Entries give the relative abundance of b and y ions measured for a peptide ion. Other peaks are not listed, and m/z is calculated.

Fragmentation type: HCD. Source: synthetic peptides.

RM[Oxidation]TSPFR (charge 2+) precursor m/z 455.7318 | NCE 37
175.119	100.0 (y1)
304.164	2.0 (y5++)
322.187	1.9 (y2)
419.240	13.0 (y3)
492.223	15.3 (b4)
506.272	32.6 (y4)
607.320	21.6 (y5)
736.345	3.0 (b6)
754.355	5.2 (y6)

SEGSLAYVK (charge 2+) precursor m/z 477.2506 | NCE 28
147.113	5.8 (y1)
217.082	41.3 (b2)
246.181	6.4 (y2)
274.103	4.2 (b3)
340.703	0.4 (y6++)
361.135	1.4 (b4)
409.245	8.2 (y3)
433.735	0.3 (y8++)
480.282	10.8 (y4)
593.366	8.0 (y5)
680.398	8.0 (y6)
737.419	100.0 (y7)
866.462	3.6 (y8)

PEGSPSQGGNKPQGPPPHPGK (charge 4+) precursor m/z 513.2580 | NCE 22
147.113	0.2 (y1)
204.134	0.1 (y2)
227.103	1.2 (b2)
284.124	0.8 (b3)
301.187	5.5 (y3)
316.679	0.2 (y6++)
365.206	2.8 (y7++)
371.156	12.0 (b4)
393.716	1.0 (y8++)
437.570	0.5 (y13+++)
438.246	0.3 (y4)
456.577	5.6 (y14+++)
468.209	2.4 (b5)
499.264	10.7 (y15+++)
506.272	1.3 (y10++)
535.299	1.5 (y5)
555.241	11.3 (b6)
560.625	2.1 (y17+++)
570.320	0.7 (y11++)
583.948	1.1 (b18+++)
608.643	0.5 (y19+++)
627.341	2.4 (y12++)
632.352	5.2 (y6)
632.799	0.3 (b13++)
651.657	0.3 (y20+++)
655.852	14.4 (y13++)
661.310	3.3 (b14++)
683.299	1.7 (b7)
684.363	100.0 (y14++)
729.404	1.5 (y7)
748.392	11.3 (y15++)
786.426	1.2 (y8)
791.908	1.8 (y16++)
1011.537	1.9 (y10)

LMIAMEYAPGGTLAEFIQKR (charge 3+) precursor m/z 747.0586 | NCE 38
175.119	21.6 (y1)
245.132	100.0 (b2)
303.214	6.4 (y2)
358.216	21.4 (b3)
429.253	7.5 (b4)
431.272	14.6 (y3)
446.256	1.8 (y7++)
502.798	1.5 (y8++)
544.357	13.6 (y4)
553.322	1.3 (y9++)
581.833	5.9 (y10++)
610.343	7.0 (y11++)
658.870	90.0 (y12++)
689.336	1.5 (b6)
691.425	27.0 (y5)
694.388	14.2 (y13++)
775.920	2.4 (y14++)
820.468	30.6 (y6)
840.441	1.4 (y15++)
891.505	48.8 (y7)
1004.589	19.9 (y8)
1105.636	9.2 (y9)
1162.658	11.1 (y10)
1219.679	24.4 (y11)
1316.732	93.8 (y12)
1387.769	14.2 (y13)
1550.833	3.1 (y14)
1679.875	1.6 (y15)